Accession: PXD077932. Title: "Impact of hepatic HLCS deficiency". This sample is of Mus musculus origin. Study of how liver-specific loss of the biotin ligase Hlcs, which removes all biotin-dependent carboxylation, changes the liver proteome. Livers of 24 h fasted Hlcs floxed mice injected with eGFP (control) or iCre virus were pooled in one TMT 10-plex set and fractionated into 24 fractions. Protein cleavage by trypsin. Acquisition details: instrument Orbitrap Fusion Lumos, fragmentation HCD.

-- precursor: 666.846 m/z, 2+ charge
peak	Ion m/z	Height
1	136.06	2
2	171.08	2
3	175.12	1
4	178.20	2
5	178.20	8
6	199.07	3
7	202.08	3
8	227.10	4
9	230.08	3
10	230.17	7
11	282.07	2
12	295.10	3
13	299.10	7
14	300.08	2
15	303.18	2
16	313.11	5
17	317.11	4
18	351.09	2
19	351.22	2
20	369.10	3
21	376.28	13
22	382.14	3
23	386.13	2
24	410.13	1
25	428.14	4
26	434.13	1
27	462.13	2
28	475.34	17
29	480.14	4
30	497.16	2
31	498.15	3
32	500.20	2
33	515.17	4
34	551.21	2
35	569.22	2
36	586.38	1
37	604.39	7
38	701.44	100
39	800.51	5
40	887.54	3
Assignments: y4+ 701.44; y2+ 475.34; y1+ 376.28; int SND-H2O 299.10; y3+ 604.39; cleaved tag 230.17; b3-H2O+ 313.11; y5+ 800.51; int SND 317.11; b4-H2O+ 428.14; b5-H2O+ 515.17; int PE 227.10; int ND 230.08; y6+ 887.54; b2-H2O+ 199.07; int SN 202.08; y3-H2O+ 586.38
Peptide candidates:
#1 ESNDSVPEVK(+229.16), probability 0.99
Mods: a TMT 6/10/11-plex tag on K10 | Calculated mass: 1331.6772 Da | Bonds covered: 6 of 9 | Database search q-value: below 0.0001 | Species: Mus musculus